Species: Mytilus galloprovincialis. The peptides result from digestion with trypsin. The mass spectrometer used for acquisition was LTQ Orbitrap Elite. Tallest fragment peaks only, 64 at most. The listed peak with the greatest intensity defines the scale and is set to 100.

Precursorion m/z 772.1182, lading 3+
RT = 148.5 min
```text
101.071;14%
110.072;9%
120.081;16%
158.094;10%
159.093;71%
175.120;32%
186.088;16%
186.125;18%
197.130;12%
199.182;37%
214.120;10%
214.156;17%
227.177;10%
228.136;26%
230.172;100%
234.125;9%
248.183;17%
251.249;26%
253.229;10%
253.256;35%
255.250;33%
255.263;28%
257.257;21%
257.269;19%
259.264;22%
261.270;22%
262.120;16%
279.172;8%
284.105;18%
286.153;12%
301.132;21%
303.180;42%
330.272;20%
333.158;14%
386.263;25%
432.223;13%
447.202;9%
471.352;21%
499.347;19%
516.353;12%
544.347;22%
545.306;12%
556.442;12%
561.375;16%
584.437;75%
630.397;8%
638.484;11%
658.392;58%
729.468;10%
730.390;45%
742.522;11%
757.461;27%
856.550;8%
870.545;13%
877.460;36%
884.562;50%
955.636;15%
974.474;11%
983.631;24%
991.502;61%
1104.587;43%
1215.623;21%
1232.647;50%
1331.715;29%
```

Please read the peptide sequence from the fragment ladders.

Precursor record: m/z 772.1182 | charge 3+ | neutral mass 2313.333 Da.

The y series is read from the C-terminus and starts from water plus a proton (19.018):
y1 175.120: +156.102 = R
y2 303.180: +128.060 = Q
y3 432.223: +129.043 = E
y4 545.306: +113.083 = L/I
y6 730.390: +185.084 = tentatively A + N, or G + Q, order unknown
y7 877.460: +147.070 = F
y8 991.502: +114.042 = N
y9 1104.587: +113.085 = L/I
y10 1232.647: +128.060 = Q
y11 1331.715: +99.068 = V
The gap from the last y ion to the whole peptide (MH+) is 982.63, which corresponds to residues left unassigned

With a proton (1.007) as the starting point, the b ladder from the N-terminus reads:
b2 227.177: +226.170 = maybe L/I + L/I
b3 584.437: +357.260 = K(+229.16)
b5 884.562: +300.125 = tentatively H + Y, or N + W, order unknown
b6 983.631: +99.069 = V

Partial sequence: <gap 226.170>K[TMT6plex]<gap 300.125>VVQLNF<gap 185.084>LEQR. Read L as L or I.

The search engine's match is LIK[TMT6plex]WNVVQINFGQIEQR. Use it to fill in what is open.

The gap of 226.170 is LI, calculated 226.168.
The gap of 300.125 is WN, calculated 300.122.
The gap of 185.084 is GQ, calculated 185.080.
The whole peptide comes to 2313.316 Da, against 2313.333 measured.

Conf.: 0.99
Interpreted peaks: 101.071: immonium Q; 120.081: immonium F; 158.094: y1-NH3; 159.093: immonium W; 175.120: y1; 186.088: int(GQ); 186.125: int(NV-CO); 199.182: a2; 214.120: int(NV); 227.177: b2; 228.136: int(VQ); 230.172: whole tag; 234.125: int(NF-CO); 262.120: int(NF); 286.153: y2-NH3; 301.132: int(WN); 303.180: y2; 333.158: int(FGQ); 432.223: y3; 447.202: int(NFGQ); 471.352: int(IK[TMT6plex]); 516.353: int(K[TMT6plex]W-CO); 544.347: int(K[TMT6plex]W); 545.306: y4; 556.442: a3; 584.437: b3; 658.392: int(K[TMT6plex]WN); 730.390: y6; 757.461: int(K[TMT6plex]WNV); 877.460: y7; 884.562: b5; 955.636: a6; 974.474: y8-NH3; 983.631: b6; 991.502: y8; 1104.587: y9; 1215.623: y10-NH3; 1232.647: y10; 1331.715: y11